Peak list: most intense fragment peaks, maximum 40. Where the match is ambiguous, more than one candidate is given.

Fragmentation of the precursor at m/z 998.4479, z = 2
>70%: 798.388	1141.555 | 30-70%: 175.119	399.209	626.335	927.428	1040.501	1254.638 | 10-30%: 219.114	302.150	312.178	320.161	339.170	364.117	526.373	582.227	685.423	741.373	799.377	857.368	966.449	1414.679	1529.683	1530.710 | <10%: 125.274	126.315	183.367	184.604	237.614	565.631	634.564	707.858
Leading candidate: AFTM(+15.99)DC(+57.02)ITLEGDQVSHR
How sure: 99%
Close rivals: none
Modifications: oxidation on M4 and carbamidomethylation on C6
Intensity explained: 78%
Organism: Homo sapiens
Neutral mass: 1994.881 Da
Order not fixed by the main ion series: A1-F2, Q13-V14
Assignments:
y1: 175.119
b2: 219.114
b3-H2O: 302.150
y2: 312.178
b3: 320.161
TM(+15.99)D internal: 364.117
y3: 399.209
b5: 582.227
y5: 626.335
y6: 741.373
y7: 798.388
y8: 927.428
parent-CH4SO++: 966.449
y9: 1040.501
y10: 1141.555
y11: 1254.638
y12: 1414.679
y13: 1529.683

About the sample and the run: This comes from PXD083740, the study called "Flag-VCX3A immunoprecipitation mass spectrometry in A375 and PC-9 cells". Sampled organism(s): Homo sapiens. Nuclear extracts by sequential fractionation, anti-Flag immunoprecipitation with Protein A/G beads, acid elution, trypsin digestion; label-free DDA LC-MS/MS on Q Exactive HF Orbitrap. Conditions of this sample: material: nuclear extract; genotype: doxycycline-inducible 3xFlag-VCX3A; extract: anti-Flag immunoprecipitate. Enzymatic digestion was performed using trypsin. Acquired on Q Exactive HF with HCD.